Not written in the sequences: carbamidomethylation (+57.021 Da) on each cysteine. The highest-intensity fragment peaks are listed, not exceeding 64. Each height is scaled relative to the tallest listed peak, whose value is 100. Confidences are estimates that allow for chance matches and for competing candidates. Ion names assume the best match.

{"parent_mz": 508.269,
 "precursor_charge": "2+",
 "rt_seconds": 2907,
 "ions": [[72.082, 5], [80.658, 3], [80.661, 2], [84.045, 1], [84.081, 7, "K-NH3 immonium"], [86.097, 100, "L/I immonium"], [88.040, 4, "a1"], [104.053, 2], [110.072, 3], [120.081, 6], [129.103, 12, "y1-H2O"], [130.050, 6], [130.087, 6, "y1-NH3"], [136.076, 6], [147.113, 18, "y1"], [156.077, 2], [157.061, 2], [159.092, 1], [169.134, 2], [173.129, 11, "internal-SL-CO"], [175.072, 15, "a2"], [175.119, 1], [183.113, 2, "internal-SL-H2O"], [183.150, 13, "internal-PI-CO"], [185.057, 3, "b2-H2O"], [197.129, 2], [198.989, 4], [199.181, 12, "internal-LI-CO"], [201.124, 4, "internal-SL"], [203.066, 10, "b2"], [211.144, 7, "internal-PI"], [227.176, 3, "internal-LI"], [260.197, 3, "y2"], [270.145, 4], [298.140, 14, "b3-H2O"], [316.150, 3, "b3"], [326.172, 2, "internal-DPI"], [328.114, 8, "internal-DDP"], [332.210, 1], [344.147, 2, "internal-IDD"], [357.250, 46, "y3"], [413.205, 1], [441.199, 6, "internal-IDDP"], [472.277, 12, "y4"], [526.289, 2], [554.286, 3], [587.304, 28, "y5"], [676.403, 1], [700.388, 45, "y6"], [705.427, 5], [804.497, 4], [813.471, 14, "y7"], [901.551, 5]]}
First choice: DSLIDDPIK
Estimated probability: 99%
PTMs: none
Calculated monoisotopic mass: 1014.5233 Da
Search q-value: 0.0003
Stretches of unproven order: D1-S2

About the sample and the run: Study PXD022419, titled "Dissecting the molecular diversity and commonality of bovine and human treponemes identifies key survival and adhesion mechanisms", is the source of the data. The proteins had been digested by trypsin. MS/MS acquired on Q Exactive.